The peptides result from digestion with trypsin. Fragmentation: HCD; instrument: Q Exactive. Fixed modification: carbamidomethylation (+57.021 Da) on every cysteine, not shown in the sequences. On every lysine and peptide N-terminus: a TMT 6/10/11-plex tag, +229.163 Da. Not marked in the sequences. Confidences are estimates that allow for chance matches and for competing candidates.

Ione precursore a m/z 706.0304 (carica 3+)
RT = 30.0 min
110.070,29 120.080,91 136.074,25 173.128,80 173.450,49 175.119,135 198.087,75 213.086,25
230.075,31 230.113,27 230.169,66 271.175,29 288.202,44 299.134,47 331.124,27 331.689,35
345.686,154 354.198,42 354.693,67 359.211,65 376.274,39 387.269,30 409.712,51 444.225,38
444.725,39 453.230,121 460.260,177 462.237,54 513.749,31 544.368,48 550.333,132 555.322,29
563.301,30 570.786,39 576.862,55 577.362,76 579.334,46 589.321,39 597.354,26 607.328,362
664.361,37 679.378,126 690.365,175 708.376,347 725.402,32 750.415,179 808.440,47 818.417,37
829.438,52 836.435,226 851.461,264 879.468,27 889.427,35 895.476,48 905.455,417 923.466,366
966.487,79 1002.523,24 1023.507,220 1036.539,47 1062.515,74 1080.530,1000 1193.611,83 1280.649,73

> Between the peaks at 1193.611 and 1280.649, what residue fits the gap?
The match is serine (S): gap 87.038, residue mass 87.032.

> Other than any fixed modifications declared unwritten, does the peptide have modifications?
None to report.

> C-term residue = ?
R, arginine.

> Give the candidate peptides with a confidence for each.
{"ETFTQSIGGDTAEYVLR": "secure"}

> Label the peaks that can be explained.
{"120.080": "Imm-F", "136.074": "Imm-Y", "175.119": "y1", "230.075": "internal-GGD", "230.113": "internal-TQ", "230.169": "intact tag", "271.175": "y2-NH3", "288.202": "y2", "331.124": "internal-GGDT", "359.211": "b1", "387.269": "y3", "460.260": "b2", "550.333": "y4", "579.334": "a3", "589.321": "b3-H2O", "607.328": "b3", "679.378": "y5", "690.365": "b4-H2O", "708.376": "b4", "750.415": "y6", "808.440": "a5", "818.417": "b5-H2O", "836.435": "b5", "851.461": "y7", "895.476": "a6", "905.455": "b6-H2O", "923.466": "b6", "966.487": "y8", "1023.507": "y9", "1062.515": "y10-H2O", "1080.530": "y10", "1193.611": "y11", "1280.649": "y12"}